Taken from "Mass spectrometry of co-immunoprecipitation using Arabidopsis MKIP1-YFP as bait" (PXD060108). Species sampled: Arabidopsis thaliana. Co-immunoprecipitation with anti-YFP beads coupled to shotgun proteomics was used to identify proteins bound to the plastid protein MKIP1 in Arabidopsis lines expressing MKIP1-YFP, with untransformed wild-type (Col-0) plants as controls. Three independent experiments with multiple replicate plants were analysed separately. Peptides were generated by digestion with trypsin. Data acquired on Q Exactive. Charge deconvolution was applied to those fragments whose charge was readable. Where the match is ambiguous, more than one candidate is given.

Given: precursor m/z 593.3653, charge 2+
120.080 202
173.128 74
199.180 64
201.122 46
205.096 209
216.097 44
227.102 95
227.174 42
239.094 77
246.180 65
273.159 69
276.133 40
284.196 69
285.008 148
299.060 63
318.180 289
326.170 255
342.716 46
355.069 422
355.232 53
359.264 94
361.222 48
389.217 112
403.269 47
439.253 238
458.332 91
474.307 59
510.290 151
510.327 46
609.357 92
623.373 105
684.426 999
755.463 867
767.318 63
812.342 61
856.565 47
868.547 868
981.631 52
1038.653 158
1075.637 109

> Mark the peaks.
684.43 (y6), 868.55 (y8), 755.46 (y7), 318.18 (b3), 326.17 (internal PEV), 439.25 (internal PEVL), 205.10 (b2), 120.08 (immonium F), 1038.65 (y10), 227.10 (internal PE), 359.26 (y3), 458.33 (y4), 284.20 (internal GIL), 246.18 (y2), 199.18 (internal IL-CO), 355.23 (internal GILA), 981.63 (y9), 342.72 (y6^2), 227.17 (internal IL)

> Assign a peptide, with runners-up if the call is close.
1. FGILAPEVLVK (confidence 99%)